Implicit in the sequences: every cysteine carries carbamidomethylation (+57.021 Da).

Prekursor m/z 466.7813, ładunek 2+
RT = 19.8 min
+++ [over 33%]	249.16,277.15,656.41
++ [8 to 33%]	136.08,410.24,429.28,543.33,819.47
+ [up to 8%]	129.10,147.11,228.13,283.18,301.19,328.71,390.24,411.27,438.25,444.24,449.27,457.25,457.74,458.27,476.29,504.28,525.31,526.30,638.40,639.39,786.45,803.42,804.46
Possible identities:
* LYLNPGKK (99%)
PTMs: none | Elemental formula: C44H73N11O11 | Stretches of unproven order: P5-K7
Labelled peaks: y1-H2O = 129.10, Y immonium = 136.08, y1 = 147.11, int. LN = 228.13, a2 = 249.16, b2 = 277.15, int. PGK = 283.18, y6(2+) = 328.71, b3 = 390.24, y7(2+) = 410.24, y4-H2O = 411.27, y4 = 429.28, precursor-NH3(2+) = 458.27, a4 = 476.29, b4 = 504.28, y5-NH3 = 526.30, y5 = 543.33, y6-NH3 = 639.39, y6 = 656.41, b7 = 786.45, y7 = 819.47

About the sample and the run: Experimental condition: run type: standard. Precursor fragmentation: HCD. Material: synthetic peptides.